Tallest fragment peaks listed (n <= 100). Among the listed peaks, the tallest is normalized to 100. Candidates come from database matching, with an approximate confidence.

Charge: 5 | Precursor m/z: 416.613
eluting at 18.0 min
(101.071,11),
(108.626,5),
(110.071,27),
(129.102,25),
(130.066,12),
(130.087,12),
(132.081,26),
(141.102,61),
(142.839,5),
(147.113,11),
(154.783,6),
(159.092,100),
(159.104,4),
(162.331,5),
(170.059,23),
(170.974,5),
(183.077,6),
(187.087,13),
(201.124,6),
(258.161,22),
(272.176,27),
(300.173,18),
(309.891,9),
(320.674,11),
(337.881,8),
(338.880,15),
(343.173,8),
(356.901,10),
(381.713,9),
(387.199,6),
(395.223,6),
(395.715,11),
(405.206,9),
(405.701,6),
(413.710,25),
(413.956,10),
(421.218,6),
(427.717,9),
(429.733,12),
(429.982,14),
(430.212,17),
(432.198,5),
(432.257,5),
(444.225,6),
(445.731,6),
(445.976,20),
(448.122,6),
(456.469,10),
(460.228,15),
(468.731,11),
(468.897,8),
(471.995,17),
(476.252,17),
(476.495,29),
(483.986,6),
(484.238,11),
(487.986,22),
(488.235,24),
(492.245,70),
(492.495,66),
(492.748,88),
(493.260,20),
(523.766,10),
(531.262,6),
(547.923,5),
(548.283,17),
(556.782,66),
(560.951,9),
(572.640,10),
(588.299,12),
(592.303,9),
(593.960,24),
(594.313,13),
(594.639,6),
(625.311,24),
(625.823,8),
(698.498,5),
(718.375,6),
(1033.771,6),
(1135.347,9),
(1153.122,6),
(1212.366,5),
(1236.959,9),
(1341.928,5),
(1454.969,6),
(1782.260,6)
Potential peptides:
- LWVRM[+15.9949]QHQGHSRDREK [98%]
Matched intensity: 37% | Bonds covered: 8 of 15 | Protein match: Vacuolar protein sorting-associated protein 35 (VPS35, Q96QK1) | Residues: 193-208 | Protein's organism: Homo sapiens
Labelled peaks:
101.071 imm. Q
110.071 imm. H
129.102 y1-H2O
130.066 y2-NH3²⁺
130.087 y1-NH3
147.113 y1
159.092 imm. W
272.176 a2
300.173 b2
343.173 b5-NH3²⁺
387.199 y6-NH3²⁺
395.715 y6²⁺
432.257 y3
484.238 y8-NH3²⁺
492.748 y8²⁺
548.283 b8²⁺
556.782 y9²⁺
560.951 y13³⁺
593.960 y14³⁺
625.311 y10²⁺

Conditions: Species: Homo sapiens. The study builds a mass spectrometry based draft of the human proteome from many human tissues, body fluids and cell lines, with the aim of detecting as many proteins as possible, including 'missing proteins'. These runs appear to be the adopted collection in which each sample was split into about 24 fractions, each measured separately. The protease here was trypsin. How were the ions fragmented? By HCD.